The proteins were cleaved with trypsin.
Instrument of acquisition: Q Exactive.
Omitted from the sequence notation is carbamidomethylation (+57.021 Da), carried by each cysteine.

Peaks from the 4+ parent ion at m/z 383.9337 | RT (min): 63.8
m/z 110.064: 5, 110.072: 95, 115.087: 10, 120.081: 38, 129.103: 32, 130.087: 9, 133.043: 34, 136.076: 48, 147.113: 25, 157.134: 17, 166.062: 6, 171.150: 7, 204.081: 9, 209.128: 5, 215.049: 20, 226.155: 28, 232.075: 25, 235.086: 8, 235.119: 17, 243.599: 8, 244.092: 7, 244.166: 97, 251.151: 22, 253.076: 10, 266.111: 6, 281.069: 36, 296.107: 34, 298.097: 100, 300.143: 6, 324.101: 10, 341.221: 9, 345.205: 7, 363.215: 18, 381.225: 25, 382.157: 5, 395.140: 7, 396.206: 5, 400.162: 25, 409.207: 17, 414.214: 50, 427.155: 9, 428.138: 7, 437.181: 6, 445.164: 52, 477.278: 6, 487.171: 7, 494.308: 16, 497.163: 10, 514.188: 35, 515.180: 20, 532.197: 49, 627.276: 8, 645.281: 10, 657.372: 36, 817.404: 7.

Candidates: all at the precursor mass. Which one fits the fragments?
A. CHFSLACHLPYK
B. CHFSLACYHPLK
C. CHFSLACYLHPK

C
Matching the b and y ions to the spectrum gives 8 for A, 9 for B and 11 for C.

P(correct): 99%
Explained peaks:
110.072 imm H
120.081 imm F
129.103 y_1-H2O
130.087 y_1-NH3
133.043 a_1
136.076 imm Y
147.113 y_1
204.081 internal AC-CO
226.155 y_2-H2O
232.075 internal AC
235.119 internal HP
244.166 y_2
251.151 internal LH
296.107 internal CY-CO
298.097 b_2
324.101 internal CY
363.215 y_3-H2O
381.225 y_3
395.140 internal ACY
409.207 y_6^2
414.214 internal YLH
427.155 b_3-H2O
445.164 b_3
477.278 y_4-NH3
494.308 y_4
514.188 b_4-H2O
532.197 b_4
627.276 b_5-H2O
645.281 b_5
657.372 y_5
817.404 y_6